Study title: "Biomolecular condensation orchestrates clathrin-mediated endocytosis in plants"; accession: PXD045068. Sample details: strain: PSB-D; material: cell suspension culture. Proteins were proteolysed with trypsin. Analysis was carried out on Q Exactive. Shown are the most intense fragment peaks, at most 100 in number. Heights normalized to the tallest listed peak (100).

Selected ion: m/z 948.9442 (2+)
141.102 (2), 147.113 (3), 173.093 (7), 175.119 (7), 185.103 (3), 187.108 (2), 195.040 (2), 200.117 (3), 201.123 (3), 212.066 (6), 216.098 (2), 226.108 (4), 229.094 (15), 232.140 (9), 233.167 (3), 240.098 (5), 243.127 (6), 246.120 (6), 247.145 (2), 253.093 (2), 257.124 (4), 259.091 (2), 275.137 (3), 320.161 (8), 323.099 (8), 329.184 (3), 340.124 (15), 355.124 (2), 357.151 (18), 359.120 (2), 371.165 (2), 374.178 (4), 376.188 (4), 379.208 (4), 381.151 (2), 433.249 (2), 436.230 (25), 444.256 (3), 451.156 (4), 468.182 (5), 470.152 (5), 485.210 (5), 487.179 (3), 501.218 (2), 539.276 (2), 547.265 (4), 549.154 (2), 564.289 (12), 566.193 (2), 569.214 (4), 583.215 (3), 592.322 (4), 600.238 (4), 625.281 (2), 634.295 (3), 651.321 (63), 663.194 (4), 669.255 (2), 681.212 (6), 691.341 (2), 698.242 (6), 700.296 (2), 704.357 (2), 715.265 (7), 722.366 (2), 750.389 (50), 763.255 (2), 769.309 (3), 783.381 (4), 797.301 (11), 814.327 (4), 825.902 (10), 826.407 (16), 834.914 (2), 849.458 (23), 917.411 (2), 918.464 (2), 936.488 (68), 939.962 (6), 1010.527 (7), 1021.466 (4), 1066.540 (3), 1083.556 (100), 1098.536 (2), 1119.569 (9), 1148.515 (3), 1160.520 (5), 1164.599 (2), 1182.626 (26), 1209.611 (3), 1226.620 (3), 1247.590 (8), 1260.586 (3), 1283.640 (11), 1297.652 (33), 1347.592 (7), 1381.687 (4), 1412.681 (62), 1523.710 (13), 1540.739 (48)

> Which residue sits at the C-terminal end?
Arginine (R)

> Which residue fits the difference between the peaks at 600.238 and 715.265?
The match is aspartate (D): gap 115.027, residue mass 115.027.

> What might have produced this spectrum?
{"NNQQDDVFSVVSQGFGR": 0.99}

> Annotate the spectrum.
175.12 (y1) | 232.14 (y2) | 379.21 (y3) | 436.23 (y4) | 564.29 (y5) | 651.32 (y6) | 750.39 (y7) | 849.46 (y8) | 936.49 (y9) | 1083.56 (y10) | 1182.63 (y11) | 1297.65 (y12) | 1412.68 (y13) | 1540.74 (y14) | 229.09 (b2) | 357.15 (b3) | 485.21 (b4) | 600.24 (b5) | 715.27 (b6) | 814.33 (b7) | 547.27 (y5-NH3) | 634.30 (y6-NH3) | 1066.54 (y10-NH3) | 1523.71 (y14-NH3) | 825.90 (y15-H2O++) | 212.07 (b2-NH3) | 340.12 (b3-NH3) | 468.18 (b4-NH3) | 583.22 (b5-NH3) | 698.24 (b6-NH3) | 797.30 (b7-NH3) | 187.11 (internal SV) | 216.10 (internal SQ) | 247.15 (internal VF) | 257.12 (internal QQ) | 359.12 (internal QDD) | 371.17 (internal NQQ) | 487.18 (internal QQDD) | 826.41 (y15-H2O++ isotope)